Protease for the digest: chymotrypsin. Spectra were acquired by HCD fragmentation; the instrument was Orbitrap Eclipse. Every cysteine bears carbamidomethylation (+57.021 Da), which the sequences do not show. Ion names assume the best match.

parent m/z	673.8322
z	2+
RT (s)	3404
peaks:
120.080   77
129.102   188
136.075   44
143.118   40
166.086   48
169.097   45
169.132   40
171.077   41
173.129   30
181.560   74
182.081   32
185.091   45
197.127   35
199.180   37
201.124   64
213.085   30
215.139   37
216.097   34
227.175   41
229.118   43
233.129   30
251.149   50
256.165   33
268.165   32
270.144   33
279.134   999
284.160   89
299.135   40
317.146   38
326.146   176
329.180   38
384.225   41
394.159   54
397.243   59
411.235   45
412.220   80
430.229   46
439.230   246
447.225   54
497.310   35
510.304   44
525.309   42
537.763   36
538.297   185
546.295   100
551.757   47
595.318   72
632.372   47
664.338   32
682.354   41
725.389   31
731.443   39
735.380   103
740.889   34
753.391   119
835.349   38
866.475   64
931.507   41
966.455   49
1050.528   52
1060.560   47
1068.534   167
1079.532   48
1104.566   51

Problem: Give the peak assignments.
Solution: 279.134 is y2, 439.230 is b4, 538.297 is b5, 326.146 is b3, 1068.534 is b11, 753.391 is b8, 735.380 is b8-H2O, 595.318 is b6, 201.124 is internal-LS, 866.475 is b9, 394.159 is y3, 1050.528 is b11-H2O, 251.149 is internal-HL, 185.091 is internal-DP-CO, 411.235 is a4, 510.304 is a5, 136.075 is immonium Y, 682.354 is b7, 171.077 is b2-H2O, 329.180 is internal-GSAL, 216.097 is internal-GSA, 664.338 is b7-H2O, 182.081 is y1, 725.389 is a8, 213.085 is internal-DP, 173.129 is internal-LS-CO

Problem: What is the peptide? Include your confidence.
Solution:
* TSHLVGSALSDPY (prob. 99%)

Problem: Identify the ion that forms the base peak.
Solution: m/z 279.134 = y2; the last 2 residues (PY), charge 1+.